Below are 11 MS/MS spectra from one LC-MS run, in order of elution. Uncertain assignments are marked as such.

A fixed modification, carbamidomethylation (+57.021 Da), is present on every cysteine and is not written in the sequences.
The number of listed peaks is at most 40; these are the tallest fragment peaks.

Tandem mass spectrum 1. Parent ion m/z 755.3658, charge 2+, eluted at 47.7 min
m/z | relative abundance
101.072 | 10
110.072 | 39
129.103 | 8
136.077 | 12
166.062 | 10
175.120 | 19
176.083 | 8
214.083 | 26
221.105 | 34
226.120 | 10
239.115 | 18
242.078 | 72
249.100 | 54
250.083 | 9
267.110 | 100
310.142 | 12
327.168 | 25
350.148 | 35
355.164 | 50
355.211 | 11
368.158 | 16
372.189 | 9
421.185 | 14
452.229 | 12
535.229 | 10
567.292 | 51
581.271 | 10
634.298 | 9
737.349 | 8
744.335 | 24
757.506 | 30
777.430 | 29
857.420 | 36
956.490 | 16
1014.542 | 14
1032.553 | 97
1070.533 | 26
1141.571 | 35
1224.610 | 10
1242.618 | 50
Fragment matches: 175.120 [y1], 452.229 [y3], 581.271 [y4], 744.335 [y5], 857.420 [y6], 956.490 [y7], 1070.533 [y8], 1141.571 [y9], 1242.618 [y10], 267.110 [b2], 368.158 [b3], 1224.610 [y10-H2O], 249.100 [b2-H2O], 350.148 [b3-H2O], 421.185 [b4-H2O], 535.229 [b5-H2O], 634.298 [b6-H2O], 239.115 [a2], 110.072 [immonium H], 136.077 [immonium Y]
Proposed sequence: EHTANVLYENYR at M+1
Confidence: secure, 99%
Monoisotopic mass: 1507.7056 Da; Bonds covered: 9 of 11; Measured neutral mass: 1508.717 Da (M+1 peak); Residues whose order the peaks leave open: E1-H2, N10-Y11

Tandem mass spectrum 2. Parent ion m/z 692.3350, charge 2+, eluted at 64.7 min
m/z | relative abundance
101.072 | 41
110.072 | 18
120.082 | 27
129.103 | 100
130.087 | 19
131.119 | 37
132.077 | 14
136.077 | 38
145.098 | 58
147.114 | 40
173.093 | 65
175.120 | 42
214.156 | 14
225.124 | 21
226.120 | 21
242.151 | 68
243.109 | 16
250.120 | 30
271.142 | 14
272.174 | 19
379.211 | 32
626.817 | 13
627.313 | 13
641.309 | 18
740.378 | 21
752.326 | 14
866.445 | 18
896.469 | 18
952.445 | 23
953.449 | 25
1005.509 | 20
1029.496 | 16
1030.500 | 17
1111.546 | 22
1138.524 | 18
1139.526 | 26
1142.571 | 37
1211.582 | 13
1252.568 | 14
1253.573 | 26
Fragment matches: 175.120 [y1], 379.211 [y3], 752.326 [y6], 952.445 [y8], 1138.524 [y9], 1252.568 [y10], 226.120 [b2-NH3], 740.378 [b6-H2O], 120.082 [immonium F], 953.449 [y8+i], 1139.526 [y9+i], 1253.573 [y10+i]
Proposed sequence: KNWSIEEDGFR at M+3
Confidence: probable, 90%
Monoisotopic mass: 1379.6470 Da; Bonds covered: 6 of 10; Measured neutral mass: 1382.655 Da (M+3 peak); Residues whose order the peaks leave open: S4-I5, E6-D8, G9-F10

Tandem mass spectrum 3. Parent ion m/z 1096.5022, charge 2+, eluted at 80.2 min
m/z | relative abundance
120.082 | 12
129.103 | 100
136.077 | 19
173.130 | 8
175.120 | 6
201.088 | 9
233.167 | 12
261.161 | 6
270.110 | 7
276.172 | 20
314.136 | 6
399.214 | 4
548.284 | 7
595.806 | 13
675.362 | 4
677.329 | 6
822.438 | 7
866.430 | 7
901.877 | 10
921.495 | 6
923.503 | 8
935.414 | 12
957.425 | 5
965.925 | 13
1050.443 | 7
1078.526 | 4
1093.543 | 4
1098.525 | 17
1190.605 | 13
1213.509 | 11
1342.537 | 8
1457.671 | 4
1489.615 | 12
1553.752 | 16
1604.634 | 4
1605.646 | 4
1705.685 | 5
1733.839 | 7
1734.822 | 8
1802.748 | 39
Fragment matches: 175.120 [y1], 276.172 [y2], 548.284 [y5], 677.329 [y6], 935.414 [y8], 1050.443 [y9], 1213.509 [y10], 1342.537 [y11], 1489.615 [y12], 1604.634 [y13], 1705.685 [y14], 1802.748 [y15], 901.877 [y15²⁺], 965.925 [y16²⁺], 261.161 [b2], 957.425 [y16-NH3²⁺], 233.167 [a2], 314.136 [PTD internal], 120.082 [immonium F], 136.077 [immonium Y], 1605.646 [y13+i]
Proposed sequence: IFKPTDFEYDEEESANTR at M+1
Confidence: secure, 99%
Monoisotopic mass: 2189.9753 Da; Bonds covered: 13 of 17; Measured neutral mass: 2190.990 Da (M+1 peak); Residues whose order the peaks leave open: I1-F2, S14-N16

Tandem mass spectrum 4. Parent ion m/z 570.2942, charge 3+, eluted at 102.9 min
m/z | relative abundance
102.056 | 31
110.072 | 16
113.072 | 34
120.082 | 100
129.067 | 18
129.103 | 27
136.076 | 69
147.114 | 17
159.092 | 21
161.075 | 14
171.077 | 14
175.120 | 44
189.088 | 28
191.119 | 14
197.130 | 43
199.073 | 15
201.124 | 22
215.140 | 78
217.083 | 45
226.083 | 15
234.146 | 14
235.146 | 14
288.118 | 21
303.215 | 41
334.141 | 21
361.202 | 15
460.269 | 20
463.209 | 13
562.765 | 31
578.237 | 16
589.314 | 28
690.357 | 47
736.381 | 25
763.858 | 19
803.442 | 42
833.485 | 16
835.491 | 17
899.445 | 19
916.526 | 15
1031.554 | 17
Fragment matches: 175.120 [y1], 303.215 [y2], 690.357 [y6], 803.442 [y7], 916.526 [y8], 1031.554 [y9], 102.056 [a1], 215.140 [a2], 334.141 [AFD internal], 120.082 [immonium F]
Proposed sequence: EISEAFDILSNADKR at M+1
Confidence: probable, 90%
Monoisotopic mass: 1706.8475 Da; Bonds covered: 6 of 14; Measured neutral mass: 1707.861 Da (M+1 peak); Residues whose order the peaks leave open: E1-F6, S10-D13

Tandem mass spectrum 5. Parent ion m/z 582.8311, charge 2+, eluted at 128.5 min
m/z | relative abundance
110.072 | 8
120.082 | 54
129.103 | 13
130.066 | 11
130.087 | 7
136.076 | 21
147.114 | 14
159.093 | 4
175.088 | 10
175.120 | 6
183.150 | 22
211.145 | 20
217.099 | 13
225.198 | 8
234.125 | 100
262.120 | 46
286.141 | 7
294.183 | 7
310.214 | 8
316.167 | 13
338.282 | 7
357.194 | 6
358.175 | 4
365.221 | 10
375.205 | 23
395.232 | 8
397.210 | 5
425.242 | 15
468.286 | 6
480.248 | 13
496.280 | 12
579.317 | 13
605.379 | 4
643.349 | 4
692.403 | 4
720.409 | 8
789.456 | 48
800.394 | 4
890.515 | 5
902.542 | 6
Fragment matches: 147.114 [y1], 294.183 [y2], 365.221 [y3], 480.248 [y4], 579.317 [y5], 692.403 [y6], 789.456 [y7], 395.232 [y7²⁺], 902.542 [y8], 262.120 [b2], 375.205 [b3], 129.103 [y1-H2O], 130.087 [y1-NH3], 357.194 [b3-H2O], 358.175 [b3-NH3], 234.125 [a2], 183.150 [IP-CO internal], 211.145 [IP internal], 286.141 [VDA internal], 310.214 [PIV internal], 425.242 [PIVD internal], 496.280 [PIVDA internal], 643.349 [PIVDAF internal], 120.082 [immonium F]
Proposed sequence: NFIPIVDAFK at M+1
Confidence: secure, 99%
Monoisotopic mass: 1162.6386 Da; Bonds covered: 8 of 9; Measured neutral mass: 1163.648 Da (M+1 peak); Residues whose order the peaks leave open: N1-F2

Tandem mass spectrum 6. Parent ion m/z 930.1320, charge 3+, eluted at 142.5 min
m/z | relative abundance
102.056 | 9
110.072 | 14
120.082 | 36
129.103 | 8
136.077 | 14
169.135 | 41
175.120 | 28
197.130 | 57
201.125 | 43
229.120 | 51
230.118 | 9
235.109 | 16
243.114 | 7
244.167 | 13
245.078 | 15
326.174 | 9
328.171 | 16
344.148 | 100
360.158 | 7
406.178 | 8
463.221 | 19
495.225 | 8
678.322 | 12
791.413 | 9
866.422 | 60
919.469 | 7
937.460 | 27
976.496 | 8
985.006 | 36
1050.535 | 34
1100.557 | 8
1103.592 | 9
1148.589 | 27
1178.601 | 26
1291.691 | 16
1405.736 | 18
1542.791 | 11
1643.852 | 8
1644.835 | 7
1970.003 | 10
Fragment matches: 175.120 [y1], 866.422 [y7], 937.460 [y8], 1050.535 [y9], 1178.601 [y10], 1291.691 [y11], 1405.736 [y12], 1542.791 [y13], 1643.852 [y14], 985.006 [y17²⁺], 1148.589 [y20²⁺], 229.120 [b2], 344.148 [b3], 976.496 [y17-NH3²⁺], 201.125 [a2], 169.135 [PV-CO internal], 197.130 [PV internal], 245.078 [ED internal], 326.174 [PVE internal], 328.171 [PVM internal], 360.158 [DFP internal], 678.322 [PVETHN internal], 102.056 [immonium E], 110.072 [immonium H], 120.082 [immonium F]
Proposed sequence: VEDFPVMPVETHNIQLAPANFFDR at M+2
Confidence: secure, 99%
Monoisotopic mass: 2785.3534 Da; Bonds covered: 13 of 23; Measured neutral mass: 2787.374 Da (M+2 peak); Residues whose order the peaks leave open: V1-E2, P5-M7, P8-E10, P18-D23

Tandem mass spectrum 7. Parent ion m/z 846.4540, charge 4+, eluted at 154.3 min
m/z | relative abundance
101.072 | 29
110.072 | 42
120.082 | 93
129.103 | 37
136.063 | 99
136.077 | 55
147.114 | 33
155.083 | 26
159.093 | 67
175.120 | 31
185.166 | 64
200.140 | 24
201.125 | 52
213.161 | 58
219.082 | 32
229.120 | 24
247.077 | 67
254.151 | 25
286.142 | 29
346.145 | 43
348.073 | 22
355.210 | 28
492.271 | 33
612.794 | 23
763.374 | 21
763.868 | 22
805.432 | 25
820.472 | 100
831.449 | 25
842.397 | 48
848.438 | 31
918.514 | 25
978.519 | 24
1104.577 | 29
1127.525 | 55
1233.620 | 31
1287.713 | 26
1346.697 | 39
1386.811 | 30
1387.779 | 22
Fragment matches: 147.114 [y1], 355.210 [y3], 492.271 [y4], 805.432 [y7], 918.514 [y8], 1287.713 [y11], 1386.811 [y12], 820.472 [y15²⁺], 213.161 [b2], 842.397 [b8], 1127.525 [b11], 129.103 [y1-H2O], 200.140 [y2-H2O], 201.125 [y2-NH3], 185.166 [a2], 254.151 [PGV internal], 286.142 [LGD internal], 101.072 [immonium Q], 110.072 [immonium H]
Proposed sequence: VLAGEEDQLGDISTLSNPGVVQQIIDVVHHAK at M+1
Confidence: probable, 90%
Monoisotopic mass: 3380.7576 Da; Bonds covered: 11 of 31; Measured neutral mass: 3381.787 Da (M+1 peak); Residues whose order the peaks leave open: V1-L2, A3-Q8, L9-D11, I12-N17, P18-V20, Q22-I24, D26-V28, H30-A31

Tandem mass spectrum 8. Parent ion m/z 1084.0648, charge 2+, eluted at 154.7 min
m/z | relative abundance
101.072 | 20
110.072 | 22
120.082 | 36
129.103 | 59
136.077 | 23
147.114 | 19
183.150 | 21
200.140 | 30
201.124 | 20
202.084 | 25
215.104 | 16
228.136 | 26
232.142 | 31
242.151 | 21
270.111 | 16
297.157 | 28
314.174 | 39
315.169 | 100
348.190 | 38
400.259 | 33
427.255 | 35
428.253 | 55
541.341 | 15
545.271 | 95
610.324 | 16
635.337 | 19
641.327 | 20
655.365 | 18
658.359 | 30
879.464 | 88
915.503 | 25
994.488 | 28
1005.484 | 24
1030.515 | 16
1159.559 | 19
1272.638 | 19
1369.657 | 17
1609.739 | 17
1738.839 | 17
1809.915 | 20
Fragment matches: 147.114 [y1], 348.190 [y3], 635.337 [y6], 879.464 [y8], 994.488 [y9], 1369.657 [y12], 201.124 [b2], 315.169 [b3], 428.253 [b4], 541.341 [b5], 129.103 [y1-H2O], 297.157 [b3-H2O], 400.259 [a4], 101.072 [immonium Q], 120.082 [immonium F]
Proposed sequence: ISNILQQDFLDPFTSVSNK at M+1
Confidence: probable, 95%
Monoisotopic mass: 2165.1004 Da; Bonds covered: 10 of 18; Measured neutral mass: 2166.115 Da (M+1 peak); Residues whose order the peaks leave open: I1-S2, D8-L10, P12-F13, T14-V16, S17-N18

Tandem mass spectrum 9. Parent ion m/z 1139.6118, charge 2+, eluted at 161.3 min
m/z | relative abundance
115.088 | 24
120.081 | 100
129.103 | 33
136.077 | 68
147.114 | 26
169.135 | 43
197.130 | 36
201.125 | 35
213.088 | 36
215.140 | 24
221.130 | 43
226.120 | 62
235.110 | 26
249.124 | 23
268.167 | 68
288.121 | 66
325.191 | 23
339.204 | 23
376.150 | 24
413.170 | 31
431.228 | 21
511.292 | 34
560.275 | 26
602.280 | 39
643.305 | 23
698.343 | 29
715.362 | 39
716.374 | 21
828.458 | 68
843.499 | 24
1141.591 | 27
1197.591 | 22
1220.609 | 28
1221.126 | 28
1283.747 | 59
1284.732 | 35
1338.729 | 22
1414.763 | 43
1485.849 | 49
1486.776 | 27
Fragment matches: 715.362 [b7], 828.458 [b8], 1338.729 [b13], 698.343 [b7-NH3], 268.167 [APV internal], 288.121 [TEG internal], 339.204 [IPQ internal], 431.228 [PVAY internal], 560.275 [PVAYE internal], 120.081 [immonium F], 136.077 [immonium Y]
Proposed sequence: IISTEGNIPQTLAPVAYETFI at M+1
Confidence: uncertain, 50%
Measured neutral mass: 2277.209 Da (M+1 peak)

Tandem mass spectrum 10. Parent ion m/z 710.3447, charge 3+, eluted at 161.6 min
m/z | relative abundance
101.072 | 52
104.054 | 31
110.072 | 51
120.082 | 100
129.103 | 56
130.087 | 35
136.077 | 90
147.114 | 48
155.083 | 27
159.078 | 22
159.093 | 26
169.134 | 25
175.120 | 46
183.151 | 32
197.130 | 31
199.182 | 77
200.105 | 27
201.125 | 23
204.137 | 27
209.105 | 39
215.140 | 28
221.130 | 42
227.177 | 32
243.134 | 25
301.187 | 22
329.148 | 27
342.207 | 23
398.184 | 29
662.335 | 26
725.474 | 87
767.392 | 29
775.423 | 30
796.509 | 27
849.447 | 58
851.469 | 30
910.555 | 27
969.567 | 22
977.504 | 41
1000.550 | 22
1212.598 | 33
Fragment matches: 147.114 [y1], 204.137 [y2], 662.335 [y6], 775.423 [y7], 129.103 [y1-H2O], 130.087 [y1-NH3], 104.054 [immonium M], 136.077 [immonium Y]
Proposed sequence: GMGAYICGEETALIESIEGK at M+1
Confidence: uncertain, 60%
Measured neutral mass: 2128.012 Da (M+1 peak)

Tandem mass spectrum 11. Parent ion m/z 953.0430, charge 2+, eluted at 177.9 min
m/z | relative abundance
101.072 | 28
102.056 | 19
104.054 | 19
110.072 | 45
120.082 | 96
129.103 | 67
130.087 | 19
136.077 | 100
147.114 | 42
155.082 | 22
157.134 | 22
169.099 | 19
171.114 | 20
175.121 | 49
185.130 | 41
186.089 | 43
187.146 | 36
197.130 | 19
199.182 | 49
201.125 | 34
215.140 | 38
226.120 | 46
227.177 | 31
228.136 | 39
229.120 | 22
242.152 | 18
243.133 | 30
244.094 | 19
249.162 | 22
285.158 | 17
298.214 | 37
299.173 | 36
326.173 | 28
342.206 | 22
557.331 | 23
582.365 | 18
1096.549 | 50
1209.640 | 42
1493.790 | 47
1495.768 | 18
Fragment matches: 175.121 [y1], 1096.549 [y10], 1209.640 [y11], 1493.790 [y15], 185.130 [b2], 298.214 [b3], 582.365 [b7], 157.134 [a2], 228.136 [IGG internal], 285.158 [IGGG internal], 102.056 [immonium E], 104.054 [immonium M], 136.077 [immonium Y]
Proposed sequence: LAIIGGGIIGLEMASVYAR at M+1
Confidence: probable, 90%
Monoisotopic mass: 1903.0601 Da; Bonds covered: 7 of 18; Measured neutral mass: 1904.071 Da (M+1 peak); Residues whose order the peaks leave open: L1-A2, G10-A18

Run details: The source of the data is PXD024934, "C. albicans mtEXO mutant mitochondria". The biological material was derived from Candida albicans. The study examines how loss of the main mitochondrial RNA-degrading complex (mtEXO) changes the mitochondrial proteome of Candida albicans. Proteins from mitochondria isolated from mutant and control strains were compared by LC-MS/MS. Recorded for this sample: material: isolated mitochondria; extract: FASP trypsin digest. The proteins underwent trypsin digestion. Note that the data were acquired on LTQ Orbitrap Elite with HCD fragmentation.